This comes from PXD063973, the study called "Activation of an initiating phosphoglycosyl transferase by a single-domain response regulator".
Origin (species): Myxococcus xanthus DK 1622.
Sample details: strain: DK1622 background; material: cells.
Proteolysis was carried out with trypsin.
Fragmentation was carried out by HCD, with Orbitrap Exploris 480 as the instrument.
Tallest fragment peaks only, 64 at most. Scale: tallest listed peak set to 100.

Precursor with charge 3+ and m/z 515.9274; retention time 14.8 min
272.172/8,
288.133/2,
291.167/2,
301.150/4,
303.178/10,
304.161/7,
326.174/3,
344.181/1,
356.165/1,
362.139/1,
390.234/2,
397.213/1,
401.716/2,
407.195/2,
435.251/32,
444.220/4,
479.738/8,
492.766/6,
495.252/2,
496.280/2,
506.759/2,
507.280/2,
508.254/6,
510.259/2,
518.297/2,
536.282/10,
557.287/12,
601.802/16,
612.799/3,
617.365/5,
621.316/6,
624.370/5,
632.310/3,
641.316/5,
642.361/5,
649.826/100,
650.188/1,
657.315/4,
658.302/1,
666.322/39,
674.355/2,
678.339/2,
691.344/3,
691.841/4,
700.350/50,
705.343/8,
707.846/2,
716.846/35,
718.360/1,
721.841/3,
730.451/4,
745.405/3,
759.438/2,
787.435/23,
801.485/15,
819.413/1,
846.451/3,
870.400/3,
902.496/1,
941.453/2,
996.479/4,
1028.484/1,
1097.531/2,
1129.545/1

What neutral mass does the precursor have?
Taking the proton mass 1.00728 off the m/z and then multiplying by 3 gives 1544.760 Da.

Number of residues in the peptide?
It has 13 residues.

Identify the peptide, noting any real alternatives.
ITEMLAPNRSEER
P(correct): 0.99
Alternatives: nothing close

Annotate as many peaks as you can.
* 666.322 = y11++
* 716.846 = y12++
* 601.802 = y10++
* 557.287 = b10++
* 536.282 = y9++
* 479.738 = y8++
* 304.161 = y2
* 657.315 = y11-H2O++
* 444.220 = y7++
* 612.799 = b11-H2O++
* 870.400 = y7-NH3
* 326.174 = b3-H2O
* 707.846 = y12-H2O++
* 941.453 = y8-NH3
* 344.181 = b3
* 362.139 = int. TEM

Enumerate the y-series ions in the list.
y2, y7, y8, y9, y10, y11 and y12.

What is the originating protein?
Type VI secretion protein (MXAN_4808, Q1D304), residues 49 to 61.

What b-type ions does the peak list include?
b3 and b10.